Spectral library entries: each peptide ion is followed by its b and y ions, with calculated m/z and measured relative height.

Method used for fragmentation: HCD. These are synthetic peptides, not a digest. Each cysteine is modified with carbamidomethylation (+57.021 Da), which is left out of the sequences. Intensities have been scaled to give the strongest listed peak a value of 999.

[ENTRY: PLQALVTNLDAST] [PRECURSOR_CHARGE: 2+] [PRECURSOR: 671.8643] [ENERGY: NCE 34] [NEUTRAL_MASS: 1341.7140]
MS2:
#1 1065.5939[170] = b10
#2 950.5670[80] = b9
#3 837.4828[260] = b8
#4 723.4399[160] = b7
#5 622.3923[659] = b6
#6 523.3239[949] = b5
#7 410.2398[999] = b4
#8 339.2027[869] = b3
#9 211.1441[430] = b2
#10 207.0975[430] = y2
#11 120.0655[340] = y1

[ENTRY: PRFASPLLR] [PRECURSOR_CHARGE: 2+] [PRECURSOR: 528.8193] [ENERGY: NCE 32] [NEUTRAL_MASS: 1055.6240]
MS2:
#1 882.5196[519] = b8
#2 803.4774[979] = y7
#3 769.4355[639] = b7
#4 656.4090[300] = y6
#5 585.3719[160] = y5
#6 559.2987[170] = b5
#7 498.3398[160] = y4
#8 480.2929[180] = y8 2+
#9 441.7634[30] = b8 2+
#10 385.2214[90] = b7 2+
#11 328.6794[250] = b6 2+
#12 288.2030[60] = y2
#13 254.1611[380] = b2
#14 175.1190[999] = y1

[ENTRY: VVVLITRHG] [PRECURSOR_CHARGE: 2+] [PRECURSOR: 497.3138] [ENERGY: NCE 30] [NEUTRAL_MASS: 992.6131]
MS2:
#1 894.5519[60] = y8
#2 795.4835[999] = y7
#3 781.5294[60] = b7
#4 696.4152[739] = y6
#5 583.3311[619] = y5
#6 470.2470[340] = y4
#7 447.7796[100] = y8 2+
#8 411.2966[70] = b4
#9 398.2454[430] = y7 2+
#10 369.1993[50] = y3
#11 348.7112[140] = y6 2+
#12 298.2125[390] = b3
#13 213.0982[90] = y2
#14 199.1441[799] = b2

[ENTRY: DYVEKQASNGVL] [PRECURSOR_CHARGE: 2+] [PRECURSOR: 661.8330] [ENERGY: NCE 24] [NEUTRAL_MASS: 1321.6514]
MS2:
#1 1191.5641[60] = b11
#2 1092.4956[579] = b10
#3 1044.5684[90] = y10
#4 1035.4741[60] = b9
#5 945.5000[150] = y9
#6 921.4312[70] = b8
#7 834.3992[160] = b7
#8 816.4574[90] = y8
#9 763.3621[60] = b6
#10 688.3624[20] = y7
#11 635.3035[20] = b5
#12 596.2856[150] = b11 2+
#13 560.3038[20] = y6
#14 546.7515[999] = b10 2+
#15 522.7878[40] = y10 2+
#16 518.2407[60] = b9 2+
#17 507.2086[110] = b4
#18 489.2667[50] = y5
#19 402.2347[20] = y4
#20 378.1660[230] = b3
#21 288.1918[30] = y3
#22 279.0975[460] = b2
#23 231.1703[100] = y2
#24 132.1019[140] = y1

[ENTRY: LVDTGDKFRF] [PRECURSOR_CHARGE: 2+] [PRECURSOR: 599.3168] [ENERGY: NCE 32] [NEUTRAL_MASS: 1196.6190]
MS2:
#1 1084.5422[100] = y9
#2 985.4738[999] = y8
#3 870.4468[340] = y7
#4 769.3992[300] = y6
#5 712.3777[80] = y5
#6 597.3508[180] = y4
#7 542.7747[310] = y9 2+
#8 516.7773[60] = b9 2+
#9 493.2405[340] = y8 2+
#10 469.2558[90] = y3
#11 435.7271[310] = y7 2+
#12 429.2344[10] = b4
#13 385.2032[50] = y6 2+
#14 356.6925[20] = y5 2+
#15 328.1867[90] = b3
#16 322.1874[40] = y2
#17 213.1598[200] = b2
#18 166.0863[30] = y1